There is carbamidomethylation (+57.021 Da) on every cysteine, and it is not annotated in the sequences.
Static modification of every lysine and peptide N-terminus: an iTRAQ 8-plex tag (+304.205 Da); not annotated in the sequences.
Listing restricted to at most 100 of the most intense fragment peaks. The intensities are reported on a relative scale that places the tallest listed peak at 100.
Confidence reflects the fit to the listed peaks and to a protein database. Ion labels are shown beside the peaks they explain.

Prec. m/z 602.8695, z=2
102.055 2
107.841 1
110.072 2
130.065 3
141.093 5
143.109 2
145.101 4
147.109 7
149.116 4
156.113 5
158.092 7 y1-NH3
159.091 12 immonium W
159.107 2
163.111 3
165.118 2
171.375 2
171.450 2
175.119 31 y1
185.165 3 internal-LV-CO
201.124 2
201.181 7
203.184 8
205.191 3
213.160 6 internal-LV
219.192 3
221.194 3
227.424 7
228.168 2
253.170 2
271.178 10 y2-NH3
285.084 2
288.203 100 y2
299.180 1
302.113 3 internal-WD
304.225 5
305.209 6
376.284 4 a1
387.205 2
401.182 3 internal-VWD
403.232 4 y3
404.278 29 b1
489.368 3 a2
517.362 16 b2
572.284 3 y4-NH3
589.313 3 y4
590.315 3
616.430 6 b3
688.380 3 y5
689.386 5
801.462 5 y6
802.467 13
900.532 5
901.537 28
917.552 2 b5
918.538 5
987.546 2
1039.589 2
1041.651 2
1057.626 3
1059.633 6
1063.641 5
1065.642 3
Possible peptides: {"VLVWDLR": "95%"}
Calculated monoisotopic mass: 1203.7282 Da
Intensity explained: 58%
Backbone bonds with an ion: 6 of 6
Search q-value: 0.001
Measured neutral mass: 1203.724 Da

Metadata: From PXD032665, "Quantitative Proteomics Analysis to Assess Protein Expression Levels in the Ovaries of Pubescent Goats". Organism of origin: Capra hircus. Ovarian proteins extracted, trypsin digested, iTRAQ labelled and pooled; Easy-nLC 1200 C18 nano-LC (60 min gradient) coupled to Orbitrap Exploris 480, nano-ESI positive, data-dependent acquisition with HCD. Sample conditions: strain: Anhui white goat; material: ovary; itraq mix: prepubertal and pubertal ovaries. Digestion protease: trypsin.